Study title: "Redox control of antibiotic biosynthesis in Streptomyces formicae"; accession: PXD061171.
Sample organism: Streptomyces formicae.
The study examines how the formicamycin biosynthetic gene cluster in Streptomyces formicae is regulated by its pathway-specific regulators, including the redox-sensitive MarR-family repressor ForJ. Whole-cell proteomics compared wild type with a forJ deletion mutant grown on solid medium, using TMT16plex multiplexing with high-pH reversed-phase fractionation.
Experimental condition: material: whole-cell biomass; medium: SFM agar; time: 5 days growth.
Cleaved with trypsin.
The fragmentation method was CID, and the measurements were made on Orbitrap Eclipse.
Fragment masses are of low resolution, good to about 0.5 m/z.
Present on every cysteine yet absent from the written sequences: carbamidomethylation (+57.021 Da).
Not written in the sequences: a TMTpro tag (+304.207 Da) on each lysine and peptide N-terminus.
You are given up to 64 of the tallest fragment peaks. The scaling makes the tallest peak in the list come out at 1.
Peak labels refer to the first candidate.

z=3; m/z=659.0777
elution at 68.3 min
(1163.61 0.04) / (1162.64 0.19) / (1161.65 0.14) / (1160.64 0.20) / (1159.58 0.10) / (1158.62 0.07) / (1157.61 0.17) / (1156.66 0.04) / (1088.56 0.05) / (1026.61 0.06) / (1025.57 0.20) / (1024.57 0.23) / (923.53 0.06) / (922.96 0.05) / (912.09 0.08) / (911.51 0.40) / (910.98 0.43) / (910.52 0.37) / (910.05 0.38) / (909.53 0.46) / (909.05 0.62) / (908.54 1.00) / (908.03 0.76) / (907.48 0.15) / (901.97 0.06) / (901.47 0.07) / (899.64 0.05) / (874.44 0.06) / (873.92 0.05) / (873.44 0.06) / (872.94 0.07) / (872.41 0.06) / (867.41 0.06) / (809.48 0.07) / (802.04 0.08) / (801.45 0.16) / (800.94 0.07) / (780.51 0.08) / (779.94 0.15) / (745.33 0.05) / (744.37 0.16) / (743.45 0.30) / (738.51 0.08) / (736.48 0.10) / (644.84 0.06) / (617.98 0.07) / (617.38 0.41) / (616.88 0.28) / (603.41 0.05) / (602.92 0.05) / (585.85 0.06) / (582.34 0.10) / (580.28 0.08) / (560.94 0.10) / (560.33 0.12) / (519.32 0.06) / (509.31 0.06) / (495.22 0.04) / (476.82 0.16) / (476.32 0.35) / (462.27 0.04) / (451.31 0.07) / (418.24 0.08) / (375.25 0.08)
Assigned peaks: {"y3 +LSR": 375.25, "y7": 743.45, "y10 +PAI": 1024.57, "y12^2 +TK": 779.94, "b1 +L": 418.24, "b2 +T": 519.32, "b3^2 +K": 476.32, "b5^2 +PA": 560.33, "b6^2 +I": 617.38, "b9^2 +PAA": 736.48, "b10^2 +E": 801.45, "y7 isotope": 744.37}
Candidates, best first: {"LTKPAIPAAELSR": 0.99}
Elemental formula: C77[13C]14H157N19[15N]4O24
Monoisotopic mass: 1974.2123 Da
Explained intensity: 21%
Bond coverage: 7 of 12
Protein match: Desferrioxamine E biosynthesis protein DesD, Siderophore synthetase superfamily, group C, Siderophore synthetase component, ligase (KY5_2924, A0A291Q8I5)
Location: 125-137
Taxon: Streptomyces formicae
Observed mass: 1974.211 Da
Residues the ladder does not order: P4-A5, P7-A9, L11-R13